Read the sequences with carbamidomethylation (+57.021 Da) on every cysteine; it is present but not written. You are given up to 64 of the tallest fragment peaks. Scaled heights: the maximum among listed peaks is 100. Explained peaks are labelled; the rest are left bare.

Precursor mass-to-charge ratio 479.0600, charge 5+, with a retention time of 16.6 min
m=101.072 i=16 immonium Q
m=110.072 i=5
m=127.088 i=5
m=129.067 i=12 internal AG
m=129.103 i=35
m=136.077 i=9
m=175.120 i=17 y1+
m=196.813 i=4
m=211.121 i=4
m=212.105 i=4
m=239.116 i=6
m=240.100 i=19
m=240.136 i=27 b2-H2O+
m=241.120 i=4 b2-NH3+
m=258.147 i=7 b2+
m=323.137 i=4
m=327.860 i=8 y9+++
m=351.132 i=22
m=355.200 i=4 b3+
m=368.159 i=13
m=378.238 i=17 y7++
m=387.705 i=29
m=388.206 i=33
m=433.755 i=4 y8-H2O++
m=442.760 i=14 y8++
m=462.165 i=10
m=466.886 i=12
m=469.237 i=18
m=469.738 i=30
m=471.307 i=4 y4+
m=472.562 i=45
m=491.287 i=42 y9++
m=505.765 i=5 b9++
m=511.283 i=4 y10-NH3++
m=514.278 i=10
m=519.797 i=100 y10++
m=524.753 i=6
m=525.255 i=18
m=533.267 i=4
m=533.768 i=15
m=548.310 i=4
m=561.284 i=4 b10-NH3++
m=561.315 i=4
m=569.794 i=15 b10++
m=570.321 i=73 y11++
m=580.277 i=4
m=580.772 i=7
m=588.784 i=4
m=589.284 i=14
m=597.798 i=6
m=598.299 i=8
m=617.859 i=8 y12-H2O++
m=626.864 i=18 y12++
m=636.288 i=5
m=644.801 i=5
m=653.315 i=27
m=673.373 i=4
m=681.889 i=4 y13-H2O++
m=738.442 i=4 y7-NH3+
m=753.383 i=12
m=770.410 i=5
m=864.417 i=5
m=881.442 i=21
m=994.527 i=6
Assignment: KEPPKEETAQLTGPEAGRKPAR selected as M+1
Confidence: favoured, 65%
Other contenders: KEPPKEETAQ[Deamidated]LTGPEAGRKPAR (outside chance, 25%)

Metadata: The specimen is from Homo sapiens. Experimental condition: strain: HEK293; material: cells; fraction: 04. Enzyme: trypsin. Fragmentation = HCD.